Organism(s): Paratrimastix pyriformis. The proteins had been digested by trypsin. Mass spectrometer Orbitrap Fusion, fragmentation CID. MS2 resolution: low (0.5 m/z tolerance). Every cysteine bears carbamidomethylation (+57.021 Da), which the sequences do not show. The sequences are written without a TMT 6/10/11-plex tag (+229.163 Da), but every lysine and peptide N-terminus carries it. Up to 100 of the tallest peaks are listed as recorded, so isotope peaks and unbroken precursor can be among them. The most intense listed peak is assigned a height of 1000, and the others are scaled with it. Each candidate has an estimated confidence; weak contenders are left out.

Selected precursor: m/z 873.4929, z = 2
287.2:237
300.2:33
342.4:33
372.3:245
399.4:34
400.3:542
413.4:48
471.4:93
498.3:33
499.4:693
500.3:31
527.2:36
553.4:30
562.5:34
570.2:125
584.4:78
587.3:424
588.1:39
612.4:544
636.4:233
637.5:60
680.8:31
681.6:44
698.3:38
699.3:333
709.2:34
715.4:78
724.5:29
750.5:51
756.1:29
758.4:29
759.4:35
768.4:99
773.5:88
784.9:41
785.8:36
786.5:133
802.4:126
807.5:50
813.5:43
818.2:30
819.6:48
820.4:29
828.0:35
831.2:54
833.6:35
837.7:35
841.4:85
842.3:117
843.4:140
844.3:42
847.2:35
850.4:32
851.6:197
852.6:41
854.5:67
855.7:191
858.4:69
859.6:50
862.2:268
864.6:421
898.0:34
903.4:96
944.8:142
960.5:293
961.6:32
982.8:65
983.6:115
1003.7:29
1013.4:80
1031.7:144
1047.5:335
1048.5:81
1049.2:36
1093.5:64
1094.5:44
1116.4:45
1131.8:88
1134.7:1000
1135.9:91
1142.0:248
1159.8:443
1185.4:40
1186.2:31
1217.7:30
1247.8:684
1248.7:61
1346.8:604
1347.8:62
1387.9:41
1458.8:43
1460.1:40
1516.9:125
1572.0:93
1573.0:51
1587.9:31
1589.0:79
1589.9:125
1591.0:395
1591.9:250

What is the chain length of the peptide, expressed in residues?
15 residues in total.

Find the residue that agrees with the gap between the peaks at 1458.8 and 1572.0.
The spacing comes out at 113.2. That corresponds to leucine or isoleucine (L/I), residue mass 113.1.

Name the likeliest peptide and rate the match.
GIVLSSGTSQPMALR (0.99)

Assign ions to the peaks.
m/z 587.3: y5
m/z 715.4: y6
m/z 802.4: y7
m/z 903.4: y8
m/z 960.5: y9
m/z 1047.5: y10
m/z 1134.7: y11
m/z 1247.8: y12
m/z 1346.8: y13
m/z 287.2: b1
m/z 400.3: b2
m/z 499.4: b3
m/z 612.4: b4
m/z 699.3: b5
m/z 786.5: b6
m/z 843.4: b7
m/z 944.8: b8
m/z 1031.7: b9
m/z 1159.8: b10
m/z 1387.9: b12
m/z 1458.8: b13
m/z 1572.0: b14
m/z 342.4: y3-NH3
m/z 570.2: y5-NH3
m/z 681.6: b5-H2O
m/z 768.4: b6-H2O
m/z 372.3: a2
m/z 471.4: a3
m/z 584.4: a4
m/z 758.4: a6
m/z 864.6: precursor-H2O^2
m/z 500.3: b3 M+1
m/z 844.3: b7 M+1
m/z 961.6: y9 M+1
m/z 1048.5: y10 M+1
m/z 1135.9: y11 M+1
m/z 1248.7: y12 M+1
m/z 1347.8: y13 M+1
m/z 1573.0: b14 M+1